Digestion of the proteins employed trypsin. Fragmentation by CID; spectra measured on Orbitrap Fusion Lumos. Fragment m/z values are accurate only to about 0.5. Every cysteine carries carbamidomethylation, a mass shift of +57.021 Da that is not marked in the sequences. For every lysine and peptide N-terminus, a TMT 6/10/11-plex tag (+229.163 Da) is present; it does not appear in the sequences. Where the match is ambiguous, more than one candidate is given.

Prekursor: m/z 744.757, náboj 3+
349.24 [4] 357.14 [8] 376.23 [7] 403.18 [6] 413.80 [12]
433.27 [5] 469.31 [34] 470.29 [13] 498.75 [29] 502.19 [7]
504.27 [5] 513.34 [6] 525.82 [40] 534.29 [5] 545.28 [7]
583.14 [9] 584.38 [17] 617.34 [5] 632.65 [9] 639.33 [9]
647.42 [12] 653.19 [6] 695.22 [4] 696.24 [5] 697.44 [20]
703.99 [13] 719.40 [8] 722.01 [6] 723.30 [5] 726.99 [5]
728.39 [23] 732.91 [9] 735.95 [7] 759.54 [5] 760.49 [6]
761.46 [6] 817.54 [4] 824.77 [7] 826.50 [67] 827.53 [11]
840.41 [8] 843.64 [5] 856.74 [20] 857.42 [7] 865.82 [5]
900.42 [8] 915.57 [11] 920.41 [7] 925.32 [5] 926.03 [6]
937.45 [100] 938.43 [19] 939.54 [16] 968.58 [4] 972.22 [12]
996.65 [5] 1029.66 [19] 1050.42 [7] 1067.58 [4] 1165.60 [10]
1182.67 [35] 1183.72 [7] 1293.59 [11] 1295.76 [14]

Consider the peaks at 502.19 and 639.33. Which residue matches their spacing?
The gap comes to 137.14. The residue that fits is histidine (H), residue mass 137.06.

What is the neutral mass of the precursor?
In daltons, 2231.249, from (m/z − 1.00728) × 3.

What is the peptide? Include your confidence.
IAVALEIGADLPSNHVIDR
Reliability: 0.99

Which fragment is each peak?
403.18 y3 +IDR; 502.19 y4 +V; 639.33 y5 +H; 840.41 y7 +SN; 937.45 y8 +P; 469.31 y8^2; 1050.42 y9 +L; 525.82 y9^2; 1165.60 y10 +D; 1293.59 y12 +GA; 647.42 y12^2; 703.99 y13^2 +I; 513.34 b3 +IAV; 584.38 b4 +A; 697.44 b5 +L; 826.50 b6 +E; 413.80 b6^2; 996.65 b8 +IG; 498.75 b8^2; 1067.58 b9 +A; 534.29 b9^2; 1182.67 b10 +D; 1295.76 b11 +L; 915.57 b16^2; 972.22 b17^2 +I; 1029.66 b18^2 +D; 920.41 y8-NH3; 968.58 a8; 583.14 y10^2 or b10-H2O^2; 827.53 b6 iso1; 938.43 y8 iso1; 1183.72 b10 iso1

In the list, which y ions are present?
y3, y4, y5, y7, y8, y9, y10, y12 and y13.

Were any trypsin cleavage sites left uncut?
Count: 0.

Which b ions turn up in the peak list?
b3, b4, b5, b6, b8, b9, b10, b11, b16, b17 and b18.